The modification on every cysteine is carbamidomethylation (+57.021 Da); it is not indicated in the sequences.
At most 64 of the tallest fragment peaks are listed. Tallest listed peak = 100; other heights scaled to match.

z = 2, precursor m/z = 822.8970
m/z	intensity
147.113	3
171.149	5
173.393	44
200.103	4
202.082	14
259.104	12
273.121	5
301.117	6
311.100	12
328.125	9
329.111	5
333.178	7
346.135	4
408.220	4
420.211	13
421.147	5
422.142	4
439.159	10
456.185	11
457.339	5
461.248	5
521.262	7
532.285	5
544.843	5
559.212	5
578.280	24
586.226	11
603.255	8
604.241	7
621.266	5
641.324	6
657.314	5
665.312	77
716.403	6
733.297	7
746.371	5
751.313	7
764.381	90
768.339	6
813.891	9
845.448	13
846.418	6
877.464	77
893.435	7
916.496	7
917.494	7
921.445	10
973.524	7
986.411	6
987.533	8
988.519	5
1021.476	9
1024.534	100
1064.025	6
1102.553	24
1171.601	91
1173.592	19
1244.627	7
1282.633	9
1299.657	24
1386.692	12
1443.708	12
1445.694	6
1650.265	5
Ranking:
1. SNGSQFFIVSGTSGEK | 99%
Mods: none
Precursor mass error: +0.2 ppm
Cleavages seen: 13 of 15
Protein match: Peptidyl-prolyl cis-trans isomerase (cypB, A0A0D8FTG1)
Neutral mass: 1643.779 Da
Order taken from the database: S1-N2, G14-E15
What each peak is: 147.11 y1 | 202.08 b2 | 259.10 b3 | 273.12 int GSQ | 328.13 b4-H2O | 329.11 b4-NH3 | 333.18 y3 | 346.14 b4 | 420.21 y4 | 456.19 b5-H2O | 521.26 y5 | 578.28 y6 | 603.26 b6-H2O | 604.24 b6-NH3 | 621.27 b6 | 641.32 y12-H2O²⁺ | 665.31 y7 | 746.37 y8-H2O | 751.31 b7-NH3 | 764.38 y8 | 768.34 b7 | 813.89 prec-H2O²⁺ | 877.46 y9 | 1024.53 y10 | 1171.60 y11 | 1282.63 y12-NH3 | 1299.66 y12 | 1386.69 y13 | 1443.71 y14

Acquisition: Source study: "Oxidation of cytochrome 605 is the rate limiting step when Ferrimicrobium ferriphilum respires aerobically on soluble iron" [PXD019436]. Source organism: Ferrimicrobium acidiphilum DSM 19497. Sample details: run type: fraction series; strain: DSM 19497; material: cells; fraction: basic reverse phase fraction 10. Digest: trypsin. Acquisition details: instrument Orbitrap Fusion, fragmentation HCD.